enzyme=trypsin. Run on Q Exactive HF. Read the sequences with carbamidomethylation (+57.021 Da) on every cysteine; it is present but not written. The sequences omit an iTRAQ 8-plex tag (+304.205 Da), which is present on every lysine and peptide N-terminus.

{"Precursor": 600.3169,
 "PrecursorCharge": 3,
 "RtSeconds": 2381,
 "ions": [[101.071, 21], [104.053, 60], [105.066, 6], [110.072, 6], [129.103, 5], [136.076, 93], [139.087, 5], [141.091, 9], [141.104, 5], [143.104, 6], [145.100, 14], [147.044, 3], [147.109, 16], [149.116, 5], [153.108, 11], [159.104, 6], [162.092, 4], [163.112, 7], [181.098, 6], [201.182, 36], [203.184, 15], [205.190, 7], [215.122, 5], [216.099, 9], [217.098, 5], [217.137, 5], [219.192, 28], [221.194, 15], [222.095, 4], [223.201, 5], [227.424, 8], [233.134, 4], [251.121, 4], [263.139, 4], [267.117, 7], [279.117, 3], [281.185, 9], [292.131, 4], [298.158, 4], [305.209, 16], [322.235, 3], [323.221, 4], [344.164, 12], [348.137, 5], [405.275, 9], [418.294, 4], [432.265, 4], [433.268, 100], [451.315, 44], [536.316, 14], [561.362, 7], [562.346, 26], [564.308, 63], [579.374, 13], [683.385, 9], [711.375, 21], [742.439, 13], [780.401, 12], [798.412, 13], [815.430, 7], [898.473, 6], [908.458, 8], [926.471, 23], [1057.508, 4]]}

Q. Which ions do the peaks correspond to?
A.
y1 +K	451.32
y2 +Q	579.37
y3 +Y	742.44
b1 +Q	433.27
b2 +M	564.31
b3 +F	711.38
b4 +S	798.41
b5 +Q	926.47
b6 +M	1057.51
y2-H2O	561.36
y2-NH3	562.35
b4-H2O	780.40
b5-H2O	908.46
a1	405.28
a2	536.32
a3	683.39
a5	898.47
int(SQ)	216.10
int(MF-CO)	251.12
int(MF)	279.12
imm Q	101.07
imm M	104.05
imm Y	136.08
cleaved tag	305.21

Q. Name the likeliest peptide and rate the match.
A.
1) QMFSQMYQK	very strong

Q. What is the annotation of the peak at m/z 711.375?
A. The m/z 711.375 peak is b3, meaning the first 3 residues (QMF), charge 1+.

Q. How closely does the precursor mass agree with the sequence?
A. The error is -4.4 ppm, given a calculated m/z of 600.3195.

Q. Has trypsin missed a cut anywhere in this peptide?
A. Zero missed sites.